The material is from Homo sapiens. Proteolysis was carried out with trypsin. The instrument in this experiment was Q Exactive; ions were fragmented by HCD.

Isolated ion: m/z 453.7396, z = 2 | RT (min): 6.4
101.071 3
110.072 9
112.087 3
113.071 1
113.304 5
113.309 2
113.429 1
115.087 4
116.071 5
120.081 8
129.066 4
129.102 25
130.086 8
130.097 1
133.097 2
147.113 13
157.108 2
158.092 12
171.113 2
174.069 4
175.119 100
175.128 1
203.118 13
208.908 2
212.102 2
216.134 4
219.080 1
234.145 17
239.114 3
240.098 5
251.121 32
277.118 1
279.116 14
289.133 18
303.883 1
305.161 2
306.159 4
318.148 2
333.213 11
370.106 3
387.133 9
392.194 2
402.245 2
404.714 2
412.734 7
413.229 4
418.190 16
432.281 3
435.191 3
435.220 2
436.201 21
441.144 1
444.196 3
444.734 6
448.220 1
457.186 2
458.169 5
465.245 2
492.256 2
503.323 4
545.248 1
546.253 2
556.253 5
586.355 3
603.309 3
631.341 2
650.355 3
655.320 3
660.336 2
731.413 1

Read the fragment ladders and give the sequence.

Precursor m/z = 453.7396, charge = 2+, neutral mass = 905.465 Da.

y series (read from the C-terminus; start 19.018, water plus a proton):
y1 147.113: +128.095 = K
y2 234.145: +87.032 = S
y3 333.213: +99.068 = V
y4 432.281: +99.068 = V
y5 503.323: +71.042 = A
y6 650.355: +147.032 = M(+15.99)
From the final y ion to the full peptide (MH+): 256.12 = a mass that would fit Q + Q

From these steps alone: {256.12}M(+15.99)AVVSK.

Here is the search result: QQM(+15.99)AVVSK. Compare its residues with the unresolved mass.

Gap 256.12 -> QQ (256.117)
Calculated mass 905.464 Da; observed 905.465 Da.

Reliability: 99%
Peak identities: a1 at 101.071, y1-H2O at 129.102, y1-NH3 at 130.086, y1 at 147.113, y2-H2O at 216.134, y2 at 234.145, b2-H2O at 239.114, b2-NH3 at 240.098, int. M(+15.99)AV at 318.148, y3 at 333.213, b3-NH3 at 387.133, y4 at 432.281, precursor-H2O²⁺ at 444.734, b4-H2O at 457.186, b4-NH3 at 458.169, y5 at 503.323, b5-H2O at 556.253, y6-CH4SO at 586.355, y6 at 650.355, b6-H2O at 655.320